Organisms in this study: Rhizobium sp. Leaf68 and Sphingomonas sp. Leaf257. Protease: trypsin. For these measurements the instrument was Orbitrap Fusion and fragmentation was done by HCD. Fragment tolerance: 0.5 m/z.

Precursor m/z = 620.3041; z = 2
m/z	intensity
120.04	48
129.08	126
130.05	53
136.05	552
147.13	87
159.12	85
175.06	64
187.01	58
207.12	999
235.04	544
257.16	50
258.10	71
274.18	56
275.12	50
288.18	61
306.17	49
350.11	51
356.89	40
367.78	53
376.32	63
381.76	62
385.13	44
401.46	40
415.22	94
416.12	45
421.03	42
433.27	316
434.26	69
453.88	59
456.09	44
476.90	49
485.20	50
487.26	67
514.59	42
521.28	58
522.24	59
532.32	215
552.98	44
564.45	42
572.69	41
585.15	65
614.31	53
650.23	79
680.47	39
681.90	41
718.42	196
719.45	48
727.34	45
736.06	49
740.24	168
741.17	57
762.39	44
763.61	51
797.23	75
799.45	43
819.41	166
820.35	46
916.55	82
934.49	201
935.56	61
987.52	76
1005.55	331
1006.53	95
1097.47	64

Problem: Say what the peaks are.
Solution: a2 at 207.12 | immonium Y at 136.05 | b2 at 235.04 | y9 at 1005.55 | y4 at 433.27 | y5 at 532.32 | y8 at 934.49 | y6 at 718.42 | y7 at 819.41 | y1-H2O at 129.08 | y9 isotope at 1006.53 | y4-H2O at 415.22 | y1 at 147.13 | immonium W at 159.12 | y8-H2O at 916.55 | y9-H2O at 987.52 | y4 isotope at 434.26 | y3 at 376.32 | y8 isotope at 935.56 | b3-H2O at 288.18 | b5 at 522.24 | y2-H2O at 257.16 | b3 at 306.17 | y6 isotope at 719.45 | y7 isotope at 820.35

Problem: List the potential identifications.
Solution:
* AYADTWVGTQK - 99%

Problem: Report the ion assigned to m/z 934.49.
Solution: The m/z 934.49 peak is y8, meaning the last 8 residues (DTWVGTQK), charge 1+.

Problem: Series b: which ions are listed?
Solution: b2, b3 and b5.